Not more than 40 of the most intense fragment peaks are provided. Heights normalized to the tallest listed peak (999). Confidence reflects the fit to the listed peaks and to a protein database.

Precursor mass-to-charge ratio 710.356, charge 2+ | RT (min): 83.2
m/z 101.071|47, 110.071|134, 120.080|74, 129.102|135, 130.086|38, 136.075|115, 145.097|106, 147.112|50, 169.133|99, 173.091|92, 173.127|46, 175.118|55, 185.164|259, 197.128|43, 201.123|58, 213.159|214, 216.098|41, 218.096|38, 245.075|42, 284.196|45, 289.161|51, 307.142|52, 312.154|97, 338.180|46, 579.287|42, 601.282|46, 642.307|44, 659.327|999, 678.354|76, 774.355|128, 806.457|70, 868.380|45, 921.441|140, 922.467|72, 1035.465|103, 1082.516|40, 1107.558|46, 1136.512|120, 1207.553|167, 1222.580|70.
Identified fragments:
  175.118 y1+
  289.161 y3+
  659.327 y6+
  774.355 y7+
  1035.465 y9+
  1136.512 y10+
  1207.553 y11+
  213.159 b2+
  284.196 b3+
  642.307 y6-NH3+
  185.164 a2+
  145.097 int AT-CO
  173.091 int AT
  216.098 int TN
  120.080 imm F
Potential peptides: {"VLATNFDPC[Carbamidomethyl]LGGR": "99%"}
Mods: carbamidomethylation on C9 | Molecular formula: C61H98N18O19S | Theoretical neutral mass: 1418.6976 Da | Share of listed intensity explained: 60% | Cleavages seen: 7 of 12 | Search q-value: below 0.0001 | Precursor neutral mass: 1418.697 Da | Residues whose order the peaks leave open: V1-L2, N5-F6, P8-L10

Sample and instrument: In terms of species, the sample is from Mytilus edulis. Sample conditions: material: digestive gland mitochondria; extract: phosphoprotein enrichment; treatment: normoxic control. The enzyme used for digestion was trypsin. Recorded on Q Exactive.